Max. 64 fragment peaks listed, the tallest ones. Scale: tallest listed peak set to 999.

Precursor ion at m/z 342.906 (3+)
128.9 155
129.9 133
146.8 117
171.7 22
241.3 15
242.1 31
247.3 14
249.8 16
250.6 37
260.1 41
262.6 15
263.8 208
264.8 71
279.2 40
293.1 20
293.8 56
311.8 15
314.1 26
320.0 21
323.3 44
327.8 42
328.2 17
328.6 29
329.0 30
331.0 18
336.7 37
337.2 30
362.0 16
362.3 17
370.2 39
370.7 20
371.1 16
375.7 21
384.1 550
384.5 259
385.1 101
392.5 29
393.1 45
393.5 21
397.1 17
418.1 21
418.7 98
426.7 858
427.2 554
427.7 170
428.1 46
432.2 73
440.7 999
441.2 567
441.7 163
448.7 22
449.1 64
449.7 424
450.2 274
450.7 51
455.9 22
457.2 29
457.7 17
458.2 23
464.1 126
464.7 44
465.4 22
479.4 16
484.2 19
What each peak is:
* 370.2 = b3
* 384.1 = b6++
* 440.7 = b7++
Hits:
1. [+42.0106]-TILKRLLK: 0.80
Measured neutral mass: 1025.696 Da

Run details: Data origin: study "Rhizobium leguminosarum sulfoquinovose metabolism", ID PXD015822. The sample under study is from Rhizobium cf. leguminosarum. Conditions of this sample: material: whole cell lysate; treatment: sulfoquinovose. Enzyme used for proteolysis: trypsin. MS instrument: LTQ Orbitrap Elite | fragmentation: CID. Fragment tolerance: 0.5 m/z.